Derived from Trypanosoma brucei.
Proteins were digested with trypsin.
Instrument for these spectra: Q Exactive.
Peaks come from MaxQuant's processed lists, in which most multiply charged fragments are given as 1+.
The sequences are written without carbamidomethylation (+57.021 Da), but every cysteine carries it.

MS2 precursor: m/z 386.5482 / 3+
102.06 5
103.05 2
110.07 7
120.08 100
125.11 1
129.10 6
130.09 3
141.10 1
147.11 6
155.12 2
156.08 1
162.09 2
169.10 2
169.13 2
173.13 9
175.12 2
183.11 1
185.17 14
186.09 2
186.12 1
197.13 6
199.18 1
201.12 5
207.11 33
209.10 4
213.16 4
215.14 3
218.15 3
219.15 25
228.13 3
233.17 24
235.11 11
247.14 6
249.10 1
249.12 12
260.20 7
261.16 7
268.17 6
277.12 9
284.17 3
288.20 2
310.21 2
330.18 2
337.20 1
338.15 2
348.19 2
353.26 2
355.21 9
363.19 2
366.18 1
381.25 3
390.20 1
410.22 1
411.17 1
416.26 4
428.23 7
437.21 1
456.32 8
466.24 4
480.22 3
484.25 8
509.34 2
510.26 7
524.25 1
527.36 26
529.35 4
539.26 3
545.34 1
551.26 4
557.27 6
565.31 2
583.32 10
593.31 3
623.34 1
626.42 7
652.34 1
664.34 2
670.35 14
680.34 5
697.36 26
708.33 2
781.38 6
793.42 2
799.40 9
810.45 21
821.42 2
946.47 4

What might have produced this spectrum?
LSFLNVEHAK (0.99)

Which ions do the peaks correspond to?
120.08 immonium F | 697.36 y6+ | 810.45 y7+ | 583.32 y5+ | 355.21 y3+ | 173.13 a2+ | 484.25 y4+ | 110.07 immonium H | 129.10 y1-H2O+ | 147.11 y1+ | 201.12 b2+ | 102.06 immonium E | 680.34 y6-NH3+ | 466.24 y4-H2O+ | 130.09 y1-NH3+ | 480.22 int. NVEH | 218.15 y2+ | 330.18 b3-H2O+ | 793.42 y7-NH3+ | 338.15 int. EHA | 348.19 b3+ | 565.31 y5-H2O+ | 366.18 int. VEH | 337.20 y3-H2O+ | 437.21 int. VEHA | 183.11 b2-H2O+

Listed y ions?
y1, y2, y3, y4, y5, y6 and y7.

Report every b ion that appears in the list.
b2 and b3.